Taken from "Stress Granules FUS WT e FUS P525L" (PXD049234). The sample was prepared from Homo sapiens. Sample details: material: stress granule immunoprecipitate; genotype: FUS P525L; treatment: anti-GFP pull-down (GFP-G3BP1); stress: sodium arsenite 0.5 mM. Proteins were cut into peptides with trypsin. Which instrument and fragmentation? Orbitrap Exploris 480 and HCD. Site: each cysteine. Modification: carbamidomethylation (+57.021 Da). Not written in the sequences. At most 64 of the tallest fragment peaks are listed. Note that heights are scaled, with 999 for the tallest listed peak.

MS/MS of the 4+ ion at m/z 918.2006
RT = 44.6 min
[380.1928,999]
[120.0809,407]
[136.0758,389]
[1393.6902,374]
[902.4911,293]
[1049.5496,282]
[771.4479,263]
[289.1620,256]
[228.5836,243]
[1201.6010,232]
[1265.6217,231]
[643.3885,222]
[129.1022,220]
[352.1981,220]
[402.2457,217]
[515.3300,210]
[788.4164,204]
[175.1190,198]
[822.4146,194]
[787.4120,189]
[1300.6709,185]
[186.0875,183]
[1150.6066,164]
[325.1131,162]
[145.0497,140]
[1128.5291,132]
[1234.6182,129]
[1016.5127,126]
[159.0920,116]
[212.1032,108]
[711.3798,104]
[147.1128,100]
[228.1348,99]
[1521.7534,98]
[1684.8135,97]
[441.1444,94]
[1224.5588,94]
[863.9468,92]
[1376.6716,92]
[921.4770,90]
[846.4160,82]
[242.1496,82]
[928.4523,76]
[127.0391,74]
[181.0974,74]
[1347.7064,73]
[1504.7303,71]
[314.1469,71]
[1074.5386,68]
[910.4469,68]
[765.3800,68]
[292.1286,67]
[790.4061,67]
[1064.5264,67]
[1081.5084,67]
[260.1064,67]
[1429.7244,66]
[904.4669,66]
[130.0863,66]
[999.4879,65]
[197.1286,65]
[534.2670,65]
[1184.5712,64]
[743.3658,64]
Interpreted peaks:
  380.1928 b5
  120.0809 F immonium
  136.0758 Y immonium
  1393.6902 y12
  902.4911 y7
  1049.5496 y8
  771.4479 y6
  289.1620 y2
  1201.6010 b14
  1265.6217 y10
  643.3885 y5
  352.1981 a5
  402.2457 y3
  515.3300 y4
  175.1190 y1
  1300.6709 b15
  186.0875 int. GQ
  1150.6066 y9
  1016.5127 b12
  212.1032 b3
  228.1348 int. QV
  1521.7534 y13
  1684.8135 y14
  1376.6716 y12-NH3
  846.4160 b10
  242.1496 int. QL
  1504.7303 y13-NH3
  314.1469 int. QGQ
  292.1286 int. YQ
  260.1064 int. MQ
  999.4879 b12-NH3
  534.2670 b7
  1184.5712 b14-NH3
Shortlist:
1. PGGPAPGPNTGLGQVQGQLAGMYQGADTFMQQLLNR (confidence 0.99)
Modified residues: none | Chemical formula: C158H249N47O50S2 | Error: -2.6 ppm | Intensity explained: 66% | Backbone bonds with an ion: 20 of 35 | Measured neutral mass: 3668.773 Da | Order not fixed by the main ion series: P1-G3, P4-A5, P6-G7, P8-T10, G11-L12, G13-Q14, Q16-M22, G25-A26